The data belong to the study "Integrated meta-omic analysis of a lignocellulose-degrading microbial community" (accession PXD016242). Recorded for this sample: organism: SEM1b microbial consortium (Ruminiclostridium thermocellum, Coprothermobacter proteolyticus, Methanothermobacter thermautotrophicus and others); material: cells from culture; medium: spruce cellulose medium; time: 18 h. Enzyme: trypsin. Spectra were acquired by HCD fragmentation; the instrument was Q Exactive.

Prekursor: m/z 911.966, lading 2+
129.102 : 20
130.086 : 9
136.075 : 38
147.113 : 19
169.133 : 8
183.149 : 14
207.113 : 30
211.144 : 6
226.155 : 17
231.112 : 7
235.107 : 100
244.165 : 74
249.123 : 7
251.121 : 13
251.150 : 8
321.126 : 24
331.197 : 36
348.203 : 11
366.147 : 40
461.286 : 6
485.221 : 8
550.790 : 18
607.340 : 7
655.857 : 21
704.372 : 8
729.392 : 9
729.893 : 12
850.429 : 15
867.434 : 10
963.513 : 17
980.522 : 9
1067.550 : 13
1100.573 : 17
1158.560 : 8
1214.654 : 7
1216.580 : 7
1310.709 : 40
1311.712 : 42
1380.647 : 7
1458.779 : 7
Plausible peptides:
  YAMFPLHLNEYLSPK | 99%
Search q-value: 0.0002
Source protein: Uroporphyrinogen decarboxylase (URO-D) domain-containing protein (TEPIRE1_0336, U4QIK4)
Position in protein: 264-278
Species: Tepidanaerobacter acetatoxydans
Measured neutral mass: 1821.917 Da
Order not shown by the fragments: Y1-A2, P5-L6, N9-E10, Y11-L12
Assigned peaks:
129.102,y1-H2O
130.086,y1-NH3
136.075,Y immonium
147.113,y1
183.149,PL-CO internal
207.113,a2
211.144,PL internal
226.155,y2-H2O
235.107,b2
244.165,y2
251.150,LH internal
331.197,y3
348.203,PLH internal
366.147,b3
461.286,PLHL internal
550.790,y9²⁺
607.340,y5
655.857,y11²⁺
704.372,PLHLNE internal
729.392,y12²⁺
729.893,y12²⁺ iso1
850.429,y7
963.513,y8
1100.573,y9
1216.580,b10
1310.709,y11
1311.712,y11 iso1